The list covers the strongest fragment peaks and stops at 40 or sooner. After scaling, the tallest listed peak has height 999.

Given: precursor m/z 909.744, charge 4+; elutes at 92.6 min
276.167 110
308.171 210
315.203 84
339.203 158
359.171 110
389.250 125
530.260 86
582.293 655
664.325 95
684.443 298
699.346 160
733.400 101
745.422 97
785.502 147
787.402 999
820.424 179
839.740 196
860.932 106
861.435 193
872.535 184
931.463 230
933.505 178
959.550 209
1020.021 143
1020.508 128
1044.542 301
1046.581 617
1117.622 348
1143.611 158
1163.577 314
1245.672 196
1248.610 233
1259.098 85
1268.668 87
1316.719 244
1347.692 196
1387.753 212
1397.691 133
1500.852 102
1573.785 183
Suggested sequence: HAVPTNSLTGNAYALSSPLQLLAAQASSSTPVVITR (confidence 90%)
Modified residues: none
Intensity explained: 54%
Bonds covered: 16 of 35
Protein match: Forkhead box protein K1 (Foxk1, P42128)
Residues: 614-649
Taxon: Mus musculus
Observed mass: 3634.947 Da
Order not fixed by the main ion series: H1-V3, P4-L8, T9-A12, Y13-A14, L15-L21, P31-V33, T35-R36
Peak annotations:
276.167 110 y2
308.171 210 b3
315.203 84 ?
339.203 158 int. PLQ
359.171 110 ?
389.250 125 y3
530.260 86 ?
582.293 655 b12²⁺
664.325 95 ?
684.443 298 y6
699.346 160 b14²⁺
733.400 101 ?
745.422 97 ?
785.502 147 y7
787.402 999 ?
820.424 179 b8
839.740 196 ?
860.932 106 ?
861.435 193 ?
872.535 184 y8
931.463 230 ?
933.505 178 ?
959.550 209 y9
1020.021 143 ?
1020.508 128 ?
1044.542 301 ?
1046.581 617 y10
1117.622 348 y11
1143.611 158 ?
1163.577 314 b12
1245.672 196 y12
1248.610 233 ?
1259.098 85 ?
1268.668 87 ?
1316.719 244 y13
1347.692 196 ?
1387.753 212 y14
1397.691 133 b14
1500.852 102 y15
1573.785 183 ?

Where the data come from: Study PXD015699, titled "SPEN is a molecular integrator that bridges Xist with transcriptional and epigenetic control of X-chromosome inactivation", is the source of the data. The sample material stems from Mus musculus. Experimental condition: material: nuclear extract; extract: GFP-trap immunoprecipitate. Digestion: trypsin. Data were collected with HCD fragmentation on Q Exactive HF-X.